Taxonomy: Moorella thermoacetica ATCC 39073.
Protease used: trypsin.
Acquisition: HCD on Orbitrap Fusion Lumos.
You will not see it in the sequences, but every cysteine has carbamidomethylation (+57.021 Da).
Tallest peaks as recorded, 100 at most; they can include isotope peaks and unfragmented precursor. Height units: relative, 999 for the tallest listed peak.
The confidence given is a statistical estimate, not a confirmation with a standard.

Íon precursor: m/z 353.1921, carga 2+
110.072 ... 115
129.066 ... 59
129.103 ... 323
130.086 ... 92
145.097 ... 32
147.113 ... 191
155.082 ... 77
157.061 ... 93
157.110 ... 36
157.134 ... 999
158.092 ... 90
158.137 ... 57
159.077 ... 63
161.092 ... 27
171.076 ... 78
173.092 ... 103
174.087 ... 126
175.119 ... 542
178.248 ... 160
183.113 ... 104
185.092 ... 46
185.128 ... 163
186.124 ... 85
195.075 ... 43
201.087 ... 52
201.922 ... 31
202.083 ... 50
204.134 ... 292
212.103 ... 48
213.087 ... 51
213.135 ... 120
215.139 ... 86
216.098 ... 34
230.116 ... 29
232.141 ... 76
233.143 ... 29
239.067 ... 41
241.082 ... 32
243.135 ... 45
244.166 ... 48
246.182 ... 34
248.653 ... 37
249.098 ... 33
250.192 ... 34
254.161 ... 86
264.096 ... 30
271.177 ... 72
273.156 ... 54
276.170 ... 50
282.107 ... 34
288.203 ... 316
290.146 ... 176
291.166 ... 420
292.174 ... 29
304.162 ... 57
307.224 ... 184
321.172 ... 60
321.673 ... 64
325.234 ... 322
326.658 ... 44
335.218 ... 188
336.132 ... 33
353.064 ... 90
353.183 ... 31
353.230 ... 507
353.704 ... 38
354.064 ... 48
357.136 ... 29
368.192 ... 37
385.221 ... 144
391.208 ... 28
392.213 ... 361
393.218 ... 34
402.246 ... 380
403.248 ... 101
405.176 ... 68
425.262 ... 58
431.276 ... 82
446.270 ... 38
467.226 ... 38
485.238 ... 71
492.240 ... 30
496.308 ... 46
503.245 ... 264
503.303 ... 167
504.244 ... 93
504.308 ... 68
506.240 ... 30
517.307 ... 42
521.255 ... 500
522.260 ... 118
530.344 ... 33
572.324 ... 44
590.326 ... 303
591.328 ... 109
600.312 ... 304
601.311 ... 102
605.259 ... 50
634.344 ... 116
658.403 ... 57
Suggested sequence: ALETSGK
ID confidence: very strong, 99%
Modifications: none | Elemental formula: C29H52N8O12 | Calculated monoisotopic mass: 704.3705 Da | Matched intensity: 35% | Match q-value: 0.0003 | Measured neutral mass: 704.370 Da | Stretches of unproven order: none
Fragment annotation:
147.11: y1
204.13: y2
291.17: y3
392.21: y4
521.26: y5
634.34: y6
185.13: b2
129.10: y1-H2O
130.09: y1-NH3
186.12: y2-H2O
273.16: y3-H2O
503.25: y5-H2O
157.13: a2
158.14: a2 13C
393.22: y4 13C
504.24: y5-H2O 13C
522.26: y5 13C